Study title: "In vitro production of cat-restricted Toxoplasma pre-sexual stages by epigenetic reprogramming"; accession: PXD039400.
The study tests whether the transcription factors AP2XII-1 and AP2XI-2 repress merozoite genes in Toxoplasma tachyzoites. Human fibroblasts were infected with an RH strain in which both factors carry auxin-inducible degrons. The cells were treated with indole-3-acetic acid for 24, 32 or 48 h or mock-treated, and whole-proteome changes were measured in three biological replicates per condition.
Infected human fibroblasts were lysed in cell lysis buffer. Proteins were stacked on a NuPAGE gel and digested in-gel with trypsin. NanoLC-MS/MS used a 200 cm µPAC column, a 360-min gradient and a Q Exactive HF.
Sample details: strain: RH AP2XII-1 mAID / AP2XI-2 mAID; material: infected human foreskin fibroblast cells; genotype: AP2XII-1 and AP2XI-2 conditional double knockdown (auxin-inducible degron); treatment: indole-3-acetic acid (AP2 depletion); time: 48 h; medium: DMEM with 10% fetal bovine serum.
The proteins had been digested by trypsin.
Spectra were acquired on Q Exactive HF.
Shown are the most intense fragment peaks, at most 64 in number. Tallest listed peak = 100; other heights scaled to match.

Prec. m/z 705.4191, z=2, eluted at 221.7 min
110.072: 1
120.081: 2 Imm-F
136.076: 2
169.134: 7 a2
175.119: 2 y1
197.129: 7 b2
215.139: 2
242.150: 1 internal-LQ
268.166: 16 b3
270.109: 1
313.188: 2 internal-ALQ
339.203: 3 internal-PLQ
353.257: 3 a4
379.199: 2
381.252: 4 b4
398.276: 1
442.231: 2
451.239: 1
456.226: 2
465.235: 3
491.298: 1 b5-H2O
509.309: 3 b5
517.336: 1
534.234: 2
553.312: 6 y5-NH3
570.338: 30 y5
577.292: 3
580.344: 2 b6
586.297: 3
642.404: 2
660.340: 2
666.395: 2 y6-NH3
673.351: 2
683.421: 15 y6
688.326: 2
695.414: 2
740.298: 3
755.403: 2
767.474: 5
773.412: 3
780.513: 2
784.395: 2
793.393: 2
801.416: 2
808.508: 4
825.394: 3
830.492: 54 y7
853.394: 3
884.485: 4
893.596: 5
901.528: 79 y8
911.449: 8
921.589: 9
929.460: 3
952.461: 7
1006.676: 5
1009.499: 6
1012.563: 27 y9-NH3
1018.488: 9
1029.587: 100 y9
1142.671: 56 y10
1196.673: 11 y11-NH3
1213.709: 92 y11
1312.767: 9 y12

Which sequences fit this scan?
PVALQAFLPLQGR [99%]

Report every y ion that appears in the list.
y1, y5, y6, y7, y8, y9, y10, y11 and y12.

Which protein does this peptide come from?
Oxidoreductase, short chain dehydrogenase/reductase family protein (TGVEG_309265, A0A125YR71, Toxoplasma gondii), residues 409 to 421 (other genes whose proteins hold it: 1).

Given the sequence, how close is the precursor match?
theoretical_mz=705.4168; error=+3.2 ppm.